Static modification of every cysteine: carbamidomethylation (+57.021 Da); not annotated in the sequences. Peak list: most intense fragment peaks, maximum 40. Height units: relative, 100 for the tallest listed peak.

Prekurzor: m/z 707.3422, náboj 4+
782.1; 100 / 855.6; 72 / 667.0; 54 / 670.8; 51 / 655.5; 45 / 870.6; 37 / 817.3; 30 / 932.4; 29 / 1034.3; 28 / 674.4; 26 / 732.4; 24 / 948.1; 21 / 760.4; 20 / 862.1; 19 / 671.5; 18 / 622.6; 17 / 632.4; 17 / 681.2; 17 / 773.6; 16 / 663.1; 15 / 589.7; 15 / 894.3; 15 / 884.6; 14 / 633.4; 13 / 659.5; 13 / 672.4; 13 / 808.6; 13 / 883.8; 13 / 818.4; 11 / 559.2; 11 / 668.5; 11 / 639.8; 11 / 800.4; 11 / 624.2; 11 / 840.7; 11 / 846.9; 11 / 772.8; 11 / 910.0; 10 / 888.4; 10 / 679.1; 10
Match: SGPFGQIFRPDNFVFGQS[Formyl]GAGNNWAK
Confidence: 0.40
Other candidates: something unlisted (0.60)
Measured neutral mass: 2825.340 Da
Identified fragments:
b(14)^2+ 782.1
b(15)^2+ 855.6
y(16)^2+ 870.6
y(8) 817.3
y(9) 932.4
b(19)^2+ 1034.3
b(13)^2+ 732.4
b(17)^2+ 948.1
y(7) 760.4
y(5) 632.4
y(8) 13C 818.4

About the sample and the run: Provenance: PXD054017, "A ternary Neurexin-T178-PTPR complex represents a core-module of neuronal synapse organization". The study's record names Mus musculus and Rattus norvegicus. Recorded for this sample: material: brain membrane fraction; treatment: affinity purification with anti-RTN4R; method: Orbitrap Elite, CID top10. The proteins had been digested by trypsin. MS2 resolution: low (0.5 m/z tolerance).